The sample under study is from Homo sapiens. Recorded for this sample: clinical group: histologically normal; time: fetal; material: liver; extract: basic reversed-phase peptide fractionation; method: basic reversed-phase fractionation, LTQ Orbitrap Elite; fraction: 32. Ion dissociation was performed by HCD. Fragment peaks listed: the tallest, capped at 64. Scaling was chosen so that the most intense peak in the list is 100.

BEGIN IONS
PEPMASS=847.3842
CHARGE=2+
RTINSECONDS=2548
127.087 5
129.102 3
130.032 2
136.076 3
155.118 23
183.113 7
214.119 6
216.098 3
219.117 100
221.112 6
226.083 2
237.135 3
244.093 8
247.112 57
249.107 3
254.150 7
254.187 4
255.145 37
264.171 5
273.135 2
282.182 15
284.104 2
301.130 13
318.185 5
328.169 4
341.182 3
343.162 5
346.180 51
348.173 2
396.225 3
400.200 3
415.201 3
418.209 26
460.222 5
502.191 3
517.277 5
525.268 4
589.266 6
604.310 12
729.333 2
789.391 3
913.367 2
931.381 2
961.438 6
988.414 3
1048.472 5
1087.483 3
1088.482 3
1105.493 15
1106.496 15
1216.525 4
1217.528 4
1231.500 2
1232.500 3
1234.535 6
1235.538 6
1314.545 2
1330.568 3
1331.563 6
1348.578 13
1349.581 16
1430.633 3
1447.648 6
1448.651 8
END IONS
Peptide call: M[+15.9949]VVNEGSDGGQSVYHV 0.99
PTMs: oxidation on M1 | Theoretical neutral mass: 1692.7413 Da | Intensity explained: 85% | Bond coverage: 11 of 15 | Source protein: Adenosine 5'-monophosphoramidase HINT1 (HINT1, P49773)
Peak annotations: y2 255.15, y3 418.21, y4 517.28, y5 604.31, y7 789.39, y9 961.44, y10 1048.47, y11 1105.49, y12 1234.54, y13 1348.58, y14 1447.65, b2 247.11, b3 346.18, b4 460.22, b5 589.27, y2-H2O 237.14, y3-H2O 400.20, y11-H2O 1087.48, y12-H2O 1216.53, y13-H2O 1330.57, y13-NH3 1331.56, b2-CH4SO 183.11, b3-CH4SO 282.18, b3-H2O 328.17, b4-CH4SO 396.23, b5-CH4SO 525.27, a2 219.12, a3 318.19, int VN 214.12, int QS 216.10, int NE-H2O 226.08, int NE 244.09, int YH-CO 273.14, int YH 301.13, int VNE 343.16, Y immonium 136.08, y11-H2O isotope 1088.48, y11 isotope 1106.50, y12-H2O isotope 1217.53, y12 isotope 1235.54, y13 isotope 1349.58, y14 isotope 1448.65